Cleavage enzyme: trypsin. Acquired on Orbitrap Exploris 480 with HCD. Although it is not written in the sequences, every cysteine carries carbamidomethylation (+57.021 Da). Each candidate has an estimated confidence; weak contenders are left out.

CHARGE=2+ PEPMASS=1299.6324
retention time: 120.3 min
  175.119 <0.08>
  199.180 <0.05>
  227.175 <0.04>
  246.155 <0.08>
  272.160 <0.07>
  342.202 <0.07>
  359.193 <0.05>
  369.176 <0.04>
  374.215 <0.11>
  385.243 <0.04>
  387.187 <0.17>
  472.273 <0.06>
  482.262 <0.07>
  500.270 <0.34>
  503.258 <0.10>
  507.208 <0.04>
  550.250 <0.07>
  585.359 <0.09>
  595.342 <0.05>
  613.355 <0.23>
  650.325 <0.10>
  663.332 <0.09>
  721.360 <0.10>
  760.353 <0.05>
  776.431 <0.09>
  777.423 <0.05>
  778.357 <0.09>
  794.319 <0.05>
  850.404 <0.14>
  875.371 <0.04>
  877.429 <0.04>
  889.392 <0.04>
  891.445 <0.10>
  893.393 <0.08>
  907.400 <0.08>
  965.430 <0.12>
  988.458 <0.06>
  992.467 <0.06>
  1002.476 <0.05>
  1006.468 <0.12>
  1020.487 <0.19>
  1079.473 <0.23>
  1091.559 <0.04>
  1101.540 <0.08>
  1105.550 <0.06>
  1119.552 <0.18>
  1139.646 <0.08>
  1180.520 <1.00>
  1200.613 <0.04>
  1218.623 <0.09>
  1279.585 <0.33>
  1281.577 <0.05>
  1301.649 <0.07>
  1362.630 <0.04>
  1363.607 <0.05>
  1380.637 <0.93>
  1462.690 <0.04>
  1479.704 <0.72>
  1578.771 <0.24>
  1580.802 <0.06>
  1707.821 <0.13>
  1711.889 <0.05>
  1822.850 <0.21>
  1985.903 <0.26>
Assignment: ILDTGIYDEVVTVTNDEAFEQAR, 99%
Observed mass: 2597.250 Da
Residues the ladder does not order: T4-G5
Identified fragments: y1 at 175.119 | a2 at 199.180 | b2 at 227.175 | y2 at 246.155 | int(TGI) at 272.160 | b3 at 342.202 | y3 at 374.215 | int(LDTG) at 387.187 | a5 at 472.273 | b5-18 at 482.262 | b5 at 500.270 | y4 at 503.258 | int(YDEV) at 507.208 | a6 at 585.359 | b6-18 at 595.342 | b6 at 613.355 | y5 at 650.325 | y6 at 721.360 | y7 at 850.404 | b8 at 891.445 | y8 at 965.430 | b9-18 at 1002.476 | b9 at 1020.487 | y9 at 1079.473 | a10 at 1091.559 | b10-18 at 1101.540 | b10 at 1119.552 | y10 at 1180.520 | b11-18 at 1200.613 | b11 at 1218.623 | y11 at 1279.585 | b12-18 at 1301.649 | y12-18 at 1362.630 | y12-17 at 1363.607 | y12 at 1380.637 | y13-17 at 1462.690 | y13 at 1479.704 | y14 at 1578.771 | y15 at 1707.821 | y16 at 1822.850 | y17 at 1985.903